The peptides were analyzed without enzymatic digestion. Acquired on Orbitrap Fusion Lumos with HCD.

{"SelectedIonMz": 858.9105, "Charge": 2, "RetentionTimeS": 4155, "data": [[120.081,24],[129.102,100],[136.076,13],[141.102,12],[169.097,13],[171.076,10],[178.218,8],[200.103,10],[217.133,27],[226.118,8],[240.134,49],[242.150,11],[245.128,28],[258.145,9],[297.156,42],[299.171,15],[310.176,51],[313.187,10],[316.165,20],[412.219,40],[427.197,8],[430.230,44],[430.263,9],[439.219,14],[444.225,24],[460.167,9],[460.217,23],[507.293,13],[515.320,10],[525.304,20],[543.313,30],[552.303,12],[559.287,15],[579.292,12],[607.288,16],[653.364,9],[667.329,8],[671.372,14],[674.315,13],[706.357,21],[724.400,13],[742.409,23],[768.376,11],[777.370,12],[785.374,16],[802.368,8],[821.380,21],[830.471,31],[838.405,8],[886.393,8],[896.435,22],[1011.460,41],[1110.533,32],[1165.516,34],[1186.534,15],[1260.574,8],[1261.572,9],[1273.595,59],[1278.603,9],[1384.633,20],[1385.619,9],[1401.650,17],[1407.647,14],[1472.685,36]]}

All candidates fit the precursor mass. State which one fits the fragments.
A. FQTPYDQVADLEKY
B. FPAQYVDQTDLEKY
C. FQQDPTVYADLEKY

B fits best.

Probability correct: 99%
Assignments:
120.081	imm(F)
136.076	imm(Y)
141.102	int. PA-CO
169.097	int. PA
200.103	int. AQ
217.133	a2
240.134	int. EK-H2O
245.128	b2
258.145	int. EK
297.156	int. PAQ
310.176	y2
316.165	b3
427.197	b4-NH3
439.219	y3
444.225	b4
460.167	int. DQTD
460.217	int. PAQY
552.303	y4
559.287	int. PAQYV
579.292	a5
607.288	b5
667.329	y5
674.315	int. PAQYVD
706.357	b6
768.376	y6
785.374	y13++
821.380	b7
896.435	y7
1011.460	y8
1110.533	y9
1165.516	b10
1261.572	b11-NH3
1273.595	y10
1278.603	b11
1384.633	y11-NH3
1401.650	y11
1407.647	b12
1472.685	y12